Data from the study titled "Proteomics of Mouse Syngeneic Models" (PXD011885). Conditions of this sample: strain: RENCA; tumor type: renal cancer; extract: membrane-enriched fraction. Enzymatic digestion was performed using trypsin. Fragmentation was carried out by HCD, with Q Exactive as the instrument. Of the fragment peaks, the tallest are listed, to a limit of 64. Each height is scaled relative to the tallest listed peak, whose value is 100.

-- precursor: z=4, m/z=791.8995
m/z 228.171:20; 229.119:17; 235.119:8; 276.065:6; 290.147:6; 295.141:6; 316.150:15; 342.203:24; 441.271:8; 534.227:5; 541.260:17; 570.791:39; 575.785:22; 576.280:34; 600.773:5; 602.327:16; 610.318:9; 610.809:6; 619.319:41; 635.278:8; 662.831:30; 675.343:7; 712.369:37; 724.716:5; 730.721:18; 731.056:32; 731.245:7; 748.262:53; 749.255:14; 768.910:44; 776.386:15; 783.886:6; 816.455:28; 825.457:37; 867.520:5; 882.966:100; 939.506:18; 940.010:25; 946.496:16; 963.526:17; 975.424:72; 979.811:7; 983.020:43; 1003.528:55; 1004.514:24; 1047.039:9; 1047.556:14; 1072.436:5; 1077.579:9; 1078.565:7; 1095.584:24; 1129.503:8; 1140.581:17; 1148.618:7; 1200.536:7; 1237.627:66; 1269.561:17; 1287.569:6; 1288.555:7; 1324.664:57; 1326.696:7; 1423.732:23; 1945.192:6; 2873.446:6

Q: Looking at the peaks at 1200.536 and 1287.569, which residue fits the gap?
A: The interval measures 87.033 and matches serine (S), residue mass 87.032.

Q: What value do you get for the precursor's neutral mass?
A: The value is 3163.569 Da, the product of (m/z − 1.00728) and 4.

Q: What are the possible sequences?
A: VKPSNSSC[Carbamidomethyl]DPGASIDIIVSPHGGLTVSAQDR
Probability correct: 99%
Other candidates: -

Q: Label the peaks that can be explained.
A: y(2) 290.147, y(5) 576.280, y(6) 675.343, y(7) 776.386, y(9) 946.496, y(10) 1003.528, y(11) 1140.581, y(11)++ 570.791, y(12) 1237.627, y(12)++ 619.319, y(13) 1324.664, y(13)++ 662.831, y(14) 1423.732, y(14)++ 712.369, y(15)++ 768.910, y(16)++ 825.457, y(17)++ 882.966, y(18)++ 939.506, y(19)++ 983.020, y(21)++ 1047.039, y(22)++ 1095.584, y(22)+++ 730.721, y(29)+++ 979.811, b(2) 228.171, b(9) 975.424, b(11) 1129.503, b(12) 1200.536, b(12)++ 600.773, b(13) 1287.569, y(12)-H2O++ 610.318, y(12)-NH3++ 610.809, y(16)-H2O++ 816.455, b(13)-H2O 1269.561, b(13)-H2O++ 635.278, ID internal 229.119, PH internal 235.119, C[Carbamidomethyl]D internal 276.065, SID internal 316.150, IDI internal 342.203, DIIV internal 441.271, PGASID internal 541.260, y(22)+++ 13C 731.056, y(18)++ 13C 940.010

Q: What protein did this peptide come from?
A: Motile sperm domain-containing protein 2 (Mospd2, Q9CWP6), residues 374 to 404.

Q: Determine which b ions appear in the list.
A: b2, b9, b11, b12 and b13.

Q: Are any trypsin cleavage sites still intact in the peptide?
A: None present.